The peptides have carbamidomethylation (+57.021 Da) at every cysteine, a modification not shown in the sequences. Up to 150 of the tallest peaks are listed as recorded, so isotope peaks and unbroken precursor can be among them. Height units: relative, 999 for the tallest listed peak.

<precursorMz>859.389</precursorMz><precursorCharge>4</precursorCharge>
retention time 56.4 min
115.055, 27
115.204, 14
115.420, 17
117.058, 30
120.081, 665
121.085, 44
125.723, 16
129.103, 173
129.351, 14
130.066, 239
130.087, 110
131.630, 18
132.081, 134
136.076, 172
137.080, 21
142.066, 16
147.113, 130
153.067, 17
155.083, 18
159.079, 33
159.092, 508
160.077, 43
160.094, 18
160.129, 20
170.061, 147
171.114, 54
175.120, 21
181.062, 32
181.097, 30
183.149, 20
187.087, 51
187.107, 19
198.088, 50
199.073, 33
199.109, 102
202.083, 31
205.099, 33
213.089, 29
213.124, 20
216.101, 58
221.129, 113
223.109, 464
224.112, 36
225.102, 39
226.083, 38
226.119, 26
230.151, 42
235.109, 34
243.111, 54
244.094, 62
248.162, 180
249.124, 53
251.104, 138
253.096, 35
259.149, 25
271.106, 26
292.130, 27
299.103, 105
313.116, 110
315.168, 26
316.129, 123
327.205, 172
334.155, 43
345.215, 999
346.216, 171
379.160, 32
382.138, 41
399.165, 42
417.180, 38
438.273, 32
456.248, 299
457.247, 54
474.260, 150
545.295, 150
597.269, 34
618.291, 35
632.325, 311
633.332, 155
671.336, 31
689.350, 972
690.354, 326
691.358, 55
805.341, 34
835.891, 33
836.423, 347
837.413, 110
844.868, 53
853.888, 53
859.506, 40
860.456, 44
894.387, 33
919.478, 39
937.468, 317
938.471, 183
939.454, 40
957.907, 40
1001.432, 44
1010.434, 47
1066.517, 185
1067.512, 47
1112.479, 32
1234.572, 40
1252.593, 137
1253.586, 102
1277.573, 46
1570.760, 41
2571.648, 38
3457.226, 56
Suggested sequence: SYQNSGLDHFQNSNIDQSFWETFGSAEPTK
How sure: high, 90%
Mods: none; Explained intensity: 80%; Bond coverage: 14 of 29; Stretches of unproven order: S1-Y2, N4-Q11, N12-F19
Fragment annotation: 147.113: y1, 248.162: y2, 345.215: y3, 474.260: y4, 545.295: y5, 632.325: y6, 689.350: y7, 836.423: y8, 937.468: y9, 1066.517: y10, 1252.593: y11, 251.104: b2, 379.160: b3, 1277.573: b11, 129.103: y1-H2O, 130.087: y1-NH3, 230.151: y2-H2O, 327.205: y3-H2O, 456.248: y4-H2O, 671.336: y7-H2O, 1234.572: y11-H2O, 618.291: y11-NH3^2+, 844.868: b15-NH3^2+, 223.109: a2, 171.114: GL internal, 181.097: PT-H2O internal, 198.088: QS-H2O internal, 199.109: PT internal, 202.083: NS internal, 205.099: FG internal, 216.101: QS internal, 221.129: TF-CO internal, 235.109: SF internal, 243.111: QN internal, 244.094: DQ internal, 249.124: TF internal, 253.096: DH internal, 292.130: YQ internal, 315.168: SNI internal, 316.129: WE internal, 334.155: FW internal, 417.180: WET internal, 120.081: immonium F, 136.076: immonium Y, 159.092: immonium W, 121.085: immonium F isotope, 137.080: immonium Y isotope, 160.094: immonium W isotope, 224.112: a2 isotope, 346.216: y3 isotope, 457.247: y4-H2O isotope, 633.332: y6 isotope, 690.354: y7 isotope, 691.358: y7 2nd isotope, 938.471: y9 isotope, 1067.512: y10 isotope, 1253.586: y11 isotope

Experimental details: Sample from Homo sapiens. Acquired with HCD fragmentation.